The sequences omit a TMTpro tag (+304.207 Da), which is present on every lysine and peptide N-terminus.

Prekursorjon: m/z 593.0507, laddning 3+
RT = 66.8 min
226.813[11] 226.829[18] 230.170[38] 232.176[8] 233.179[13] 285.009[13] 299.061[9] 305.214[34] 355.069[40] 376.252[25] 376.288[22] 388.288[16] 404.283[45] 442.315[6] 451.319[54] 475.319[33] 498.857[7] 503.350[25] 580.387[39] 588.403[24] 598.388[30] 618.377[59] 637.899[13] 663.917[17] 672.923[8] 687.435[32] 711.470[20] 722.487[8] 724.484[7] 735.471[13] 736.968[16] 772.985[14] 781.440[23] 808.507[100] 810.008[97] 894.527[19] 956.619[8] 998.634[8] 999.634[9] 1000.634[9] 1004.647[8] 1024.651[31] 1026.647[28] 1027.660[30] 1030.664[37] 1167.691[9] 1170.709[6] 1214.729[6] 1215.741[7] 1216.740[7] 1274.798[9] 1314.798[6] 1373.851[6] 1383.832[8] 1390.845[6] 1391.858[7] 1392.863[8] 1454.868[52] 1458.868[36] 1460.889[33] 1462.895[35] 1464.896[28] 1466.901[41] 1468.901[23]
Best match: VVDYLKK - secure, 99%
Modified residues: only the fixed ones
Formula: C65[13C]21H144N12[15N]6O20
Precursor mass error: -1.6 ppm
Bonds covered: 6 of 6
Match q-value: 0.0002
Matched peaks:
305.214,whole tag
376.288,a1
404.283,b1
442.315,y2²⁺
451.319,y1
498.857,y3²⁺
503.350,b2
580.387,y4²⁺
618.377,b3
637.899,y5²⁺
663.917,b6²⁺
687.435,y6²⁺
781.440,b4
894.527,b5
1274.798,y5
1373.851,y6

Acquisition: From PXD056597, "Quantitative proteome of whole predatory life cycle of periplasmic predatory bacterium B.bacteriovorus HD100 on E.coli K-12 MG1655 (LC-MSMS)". Sample origin: Bdellovibrio bacteriovorus HD100. Sample conditions: strain: HD100 and K-12 MG1655; material: cell pellet; genotype: wild type; medium: Ca/HEPES buffer. Protein digestion was performed with trypsin. Instrument = Orbitrap Fusion Lumos.